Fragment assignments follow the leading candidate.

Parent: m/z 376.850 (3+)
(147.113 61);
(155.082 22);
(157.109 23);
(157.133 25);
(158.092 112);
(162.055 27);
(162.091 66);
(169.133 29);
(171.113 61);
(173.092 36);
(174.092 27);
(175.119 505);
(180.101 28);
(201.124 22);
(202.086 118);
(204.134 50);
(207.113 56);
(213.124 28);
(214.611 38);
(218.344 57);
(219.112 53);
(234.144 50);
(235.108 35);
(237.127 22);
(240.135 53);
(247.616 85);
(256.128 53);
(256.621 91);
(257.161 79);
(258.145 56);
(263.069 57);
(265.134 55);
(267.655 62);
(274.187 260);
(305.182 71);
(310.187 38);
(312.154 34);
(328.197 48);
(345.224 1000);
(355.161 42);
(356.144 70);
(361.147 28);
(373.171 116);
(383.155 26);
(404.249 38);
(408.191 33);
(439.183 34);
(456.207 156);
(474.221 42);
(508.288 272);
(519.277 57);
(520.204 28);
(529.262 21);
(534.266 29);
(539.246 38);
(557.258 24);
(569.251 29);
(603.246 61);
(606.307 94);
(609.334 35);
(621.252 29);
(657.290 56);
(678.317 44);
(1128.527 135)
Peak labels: y1 175.119 | y2 274.187 | y3 345.224 | y4 508.288 | y5 609.334 | b2 258.145 | b3 373.171 | b4 520.204 | b5 621.252 | y1-H2O 157.109 | y1-NH3 158.092 | y2-NH3 257.161 | y3-NH3 328.197 | b2-H2O 240.135 | b3-H2O 355.161 | b3-NH3 356.144 | b4-CH4SO 456.207 | b5-CH4SO 557.258 | b5-H2O 603.246 | p 1128.527 | internal AV 171.113 | internal YA-CO 207.113 | internal YA 235.108 | internal DM(ox) 263.069
Plausible peptides:
1. KEDM(ox)TYAVR (prob. 99%)
Mods: oxidation on M4
Molecular formula: C47H77N13O17S
Calculated monoisotopic mass: 1127.5281 Da
Share of listed intensity explained: 65%
Backbone bonds with an ion: 7 of 8
Protein match: Serine/arginine-rich splicing factor 1 (SRSF1, Q07955)
Residues: 165-173
Order not shown by the fragments: K1-E2

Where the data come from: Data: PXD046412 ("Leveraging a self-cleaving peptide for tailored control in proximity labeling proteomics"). The sample material stems from Homo sapiens. Sample details: material: cells; extract: streptavidin pull-down of biotinylated proteins. enzyme=trypsin. The data come from Q Exactive HF. The software merged each recognised isotope cluster into one peak at charge 1.